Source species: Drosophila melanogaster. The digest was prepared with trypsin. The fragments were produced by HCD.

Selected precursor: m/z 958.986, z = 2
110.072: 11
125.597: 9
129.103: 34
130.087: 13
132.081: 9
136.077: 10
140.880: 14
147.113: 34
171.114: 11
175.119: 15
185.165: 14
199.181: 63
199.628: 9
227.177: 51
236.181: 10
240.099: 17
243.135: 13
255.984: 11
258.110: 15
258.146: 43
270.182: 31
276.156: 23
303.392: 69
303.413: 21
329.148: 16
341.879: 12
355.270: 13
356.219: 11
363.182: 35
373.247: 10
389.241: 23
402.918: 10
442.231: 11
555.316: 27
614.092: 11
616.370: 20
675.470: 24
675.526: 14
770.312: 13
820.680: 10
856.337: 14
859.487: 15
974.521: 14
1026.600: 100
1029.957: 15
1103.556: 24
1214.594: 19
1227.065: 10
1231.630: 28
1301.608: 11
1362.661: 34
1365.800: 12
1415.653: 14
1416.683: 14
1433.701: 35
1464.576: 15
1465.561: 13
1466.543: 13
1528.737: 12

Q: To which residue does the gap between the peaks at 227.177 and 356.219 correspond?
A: A residue mass of 129.043, that of glutamate (E), matches the observed gap of 129.042.

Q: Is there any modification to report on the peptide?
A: No reportable modification.

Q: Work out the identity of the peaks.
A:
147.113 y1
276.156 y2
389.241 y3
616.370 y5
859.487 y7
974.521 y8
1103.556 y9
1231.630 y10
1362.661 y11
1433.701 y12
227.177 b2
356.219 b3
555.316 b5
1301.608 b11
1415.653 b12
1528.737 b13
129.103 y1-H2O
130.087 y1-NH3
258.146 y2-H2O
1214.594 y10-NH3
1416.683 y12-NH3
199.181 a2
240.099 internal EQ-H2O
243.135 internal LE
258.110 internal EQ
329.148 internal EQA
442.231 internal LEQA

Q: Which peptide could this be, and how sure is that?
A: LLEQAMQEDKDNLIEK - very high

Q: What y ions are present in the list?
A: y1, y2, y3, y5, y7, y8, y9, y10, y11 and y12.

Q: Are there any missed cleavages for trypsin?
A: The missed-cleavage count is 1, with no cut after K10.

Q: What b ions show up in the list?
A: b2, b3, b5, b11, b12 and b13.

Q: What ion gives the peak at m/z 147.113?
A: For m/z 147.113, the assignment is y1: the last residue (K), charge 1+.